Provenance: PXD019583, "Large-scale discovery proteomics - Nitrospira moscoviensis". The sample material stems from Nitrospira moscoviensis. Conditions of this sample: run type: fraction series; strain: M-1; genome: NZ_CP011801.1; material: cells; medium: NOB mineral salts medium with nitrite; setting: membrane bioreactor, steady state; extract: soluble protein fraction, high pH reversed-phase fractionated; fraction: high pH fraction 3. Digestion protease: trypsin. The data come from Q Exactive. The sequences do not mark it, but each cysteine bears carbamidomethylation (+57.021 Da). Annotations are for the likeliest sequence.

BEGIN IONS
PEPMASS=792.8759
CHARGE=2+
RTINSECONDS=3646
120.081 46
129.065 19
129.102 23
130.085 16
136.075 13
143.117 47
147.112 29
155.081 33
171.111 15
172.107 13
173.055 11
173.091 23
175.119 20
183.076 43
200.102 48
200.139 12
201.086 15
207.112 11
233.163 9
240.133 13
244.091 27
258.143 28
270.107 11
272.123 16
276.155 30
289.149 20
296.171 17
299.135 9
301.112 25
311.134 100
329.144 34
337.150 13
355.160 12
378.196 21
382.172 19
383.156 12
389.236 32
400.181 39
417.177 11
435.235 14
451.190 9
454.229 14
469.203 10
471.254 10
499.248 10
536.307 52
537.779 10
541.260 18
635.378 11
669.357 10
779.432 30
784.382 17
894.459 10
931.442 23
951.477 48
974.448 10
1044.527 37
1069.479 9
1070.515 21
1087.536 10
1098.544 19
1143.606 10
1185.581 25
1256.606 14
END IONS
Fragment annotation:
120.081  imm(F)
129.102  y1-H2O
130.085  y1-NH3
147.112  y1
172.107  int AQ-CO
173.055  int GD
173.091  a2
183.076  b2-H2O
200.102  int AQ
201.086  b2
258.143  y2-H2O
276.155  y2
311.134  b3-H2O
329.144  b3
382.172  b4-H2O
383.156  b4-NH3
389.236  y3
400.181  b4
469.203  b5-H2O
536.307  y4
541.260  y10-NH3(2+)
635.378  y5
779.432  y7
894.459  y8
951.477  y9
1098.544  y10
1185.581  y11
1256.606  y12
Candidate: EAQASFGDGSVFIEK [99%]
Formula: C70H105N17O25
Mass error: -6.0 ppm
Matched intensity: 58%
Bond coverage: 12 of 14
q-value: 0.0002
Species: Nitrospira moscoviensis
Observed mass: 1583.737 Da
Stretches of unproven order: E1-A2, G9-S10